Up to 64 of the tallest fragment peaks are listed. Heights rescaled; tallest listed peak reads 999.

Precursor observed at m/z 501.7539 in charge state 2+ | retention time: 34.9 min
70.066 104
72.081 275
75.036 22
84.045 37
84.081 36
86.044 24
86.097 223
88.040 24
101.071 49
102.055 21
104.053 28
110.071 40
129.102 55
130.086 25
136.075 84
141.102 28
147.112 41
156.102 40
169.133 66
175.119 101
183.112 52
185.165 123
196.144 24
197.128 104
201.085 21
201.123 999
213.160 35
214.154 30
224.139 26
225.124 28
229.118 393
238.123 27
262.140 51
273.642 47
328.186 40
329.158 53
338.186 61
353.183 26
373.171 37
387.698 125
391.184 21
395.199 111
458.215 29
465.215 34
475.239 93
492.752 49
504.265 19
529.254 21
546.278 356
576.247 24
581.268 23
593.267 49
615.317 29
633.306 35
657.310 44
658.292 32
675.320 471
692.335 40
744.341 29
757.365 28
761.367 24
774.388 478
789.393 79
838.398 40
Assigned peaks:
175.119	y1
475.239	y3
546.278	y4
273.642	y4++
675.320	y5
774.388	y6
387.698	y6++
229.118	b2
328.186	b3
458.215	y3-NH3
529.254	y4-NH3
657.310	y5-H2O
658.292	y5-NH3
329.158	y5-H2O++
757.365	y6-NH3
88.040	a1
201.123	a2
492.752	p-H2O++
185.165	internal IV-CO
201.085	internal EA
213.160	internal IV
72.081	imm. V
84.045	imm. E-H2O
86.097	imm. L/I
102.055	imm. E
110.071	imm. H
136.075	imm. Y
Best hit: DIVEAHYR
Estimated confidence: confident
Mods: none
Formula: C44H67N13O14
Theoretical neutral mass: 1001.4930 Da
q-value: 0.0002
Order not fixed by the main ion series: D1-I2, H6-Y7

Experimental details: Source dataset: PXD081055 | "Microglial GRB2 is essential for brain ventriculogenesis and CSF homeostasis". The material is from Mus musculus. Sample conditions: material: whole brain; genotype: wild type (Grb2 fl/fl control). Digest: trypsin. These are HCD spectra acquired on Q Exactive Plus.